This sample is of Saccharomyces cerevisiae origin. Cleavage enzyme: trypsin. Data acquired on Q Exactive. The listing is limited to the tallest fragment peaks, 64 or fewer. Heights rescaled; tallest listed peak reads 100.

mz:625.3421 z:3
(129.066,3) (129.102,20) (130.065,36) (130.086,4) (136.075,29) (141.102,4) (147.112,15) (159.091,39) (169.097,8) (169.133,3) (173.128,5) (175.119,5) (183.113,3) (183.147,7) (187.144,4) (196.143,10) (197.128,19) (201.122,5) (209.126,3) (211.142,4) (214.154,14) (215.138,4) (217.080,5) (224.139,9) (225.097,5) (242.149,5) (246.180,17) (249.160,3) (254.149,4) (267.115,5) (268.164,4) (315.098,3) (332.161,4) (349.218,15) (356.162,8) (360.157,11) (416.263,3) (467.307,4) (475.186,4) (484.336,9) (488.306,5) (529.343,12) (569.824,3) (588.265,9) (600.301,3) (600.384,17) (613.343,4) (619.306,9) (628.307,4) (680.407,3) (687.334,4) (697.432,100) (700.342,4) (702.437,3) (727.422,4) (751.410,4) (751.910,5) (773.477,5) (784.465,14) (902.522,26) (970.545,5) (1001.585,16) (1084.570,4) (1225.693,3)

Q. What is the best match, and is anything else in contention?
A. QLMYLSHVEATILEVK [99%]

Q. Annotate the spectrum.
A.
mz,ion
129.10,y1-H2O
130.09,y1-NH3
136.08,imm Y
147.11,y1
214.15,a2
224.14,b2-H2O
242.15,b2
246.18,y2
356.16,b3-NH3
488.31,y4
569.82,y10(2+)
613.34,y11(2+)
628.31,b11-H2O(2+)
702.44,y6
751.41,y13(2+)
751.91,y13(2+) isotope
773.48,y7
902.52,y8
1001.59,y9

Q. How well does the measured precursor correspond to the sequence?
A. The error is +1.4 ppm, given a calculated m/z of 625.3413.

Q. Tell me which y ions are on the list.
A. y1, y2, y4, y6, y7, y8, y9, y10, y11 and y13.

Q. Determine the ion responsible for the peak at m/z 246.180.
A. m/z 246.180 = y2; the last 2 residues (VK), charge 1+.

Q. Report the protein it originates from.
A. Eukaryotic translation initiation factor 5B (FUN12, P39730), residues 623 to 638.